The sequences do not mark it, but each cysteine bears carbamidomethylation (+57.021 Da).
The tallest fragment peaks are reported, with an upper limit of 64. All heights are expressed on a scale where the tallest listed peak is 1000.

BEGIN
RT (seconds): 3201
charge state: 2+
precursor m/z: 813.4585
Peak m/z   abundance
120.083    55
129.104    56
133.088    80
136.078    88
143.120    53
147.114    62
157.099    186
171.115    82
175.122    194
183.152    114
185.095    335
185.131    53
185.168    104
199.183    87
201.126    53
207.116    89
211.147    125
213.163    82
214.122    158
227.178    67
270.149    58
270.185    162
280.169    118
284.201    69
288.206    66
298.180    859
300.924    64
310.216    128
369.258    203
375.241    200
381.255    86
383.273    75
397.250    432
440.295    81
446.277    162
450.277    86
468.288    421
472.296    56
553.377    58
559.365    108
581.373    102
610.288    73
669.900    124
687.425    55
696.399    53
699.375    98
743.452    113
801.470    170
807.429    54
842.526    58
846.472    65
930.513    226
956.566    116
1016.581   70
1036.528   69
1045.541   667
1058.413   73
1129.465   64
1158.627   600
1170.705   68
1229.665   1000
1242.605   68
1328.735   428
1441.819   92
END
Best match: SPIVALDENQLASIR [near certain]
Chemical formula: C70H120N20O24
Theoretical neutral mass: 1624.8784 Da
Precursor mass error: +14.8 ppm
Bond coverage: 13 of 14
Source protein: ATP-dependent helicase/nuclease subunit A (addA, A0AAW9JRN0)
Protein positions: 661-675
Order taken from the database: S1-P2
Fragment matches:
143.120: int VA-28
157.099: a2
171.115: int VA
175.122: y1
183.152: int PI-28
185.095: b2
185.131: int AL
185.168: int IV-28
201.126: int SI
211.147: int PI
213.163: int IV
270.185: a3
280.169: b3-18
284.201: int IVA
288.206: y2
298.180: b3
310.216: int PIV
369.258: a4
375.241: y3
381.255: int PIVA
397.250: b4
440.295: a5
446.277: y4
450.277: b5-18
468.288: b5
553.377: a6
559.365: y5
581.373: b6
687.425: y6
696.399: b7
801.470: y7
807.429: b8-18
930.513: y8
1045.541: y9
1158.627: y10
1229.665: y11
1328.735: y12
1441.819: y13

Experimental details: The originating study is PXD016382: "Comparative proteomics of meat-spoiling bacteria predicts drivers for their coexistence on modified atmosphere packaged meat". Sample details: material: bacterial cells; medium: meat simulation medium; time: exponential growth phase. Protein cleavage by trypsin. Note that the data were acquired on Q Exactive HF-X with HCD fragmentation.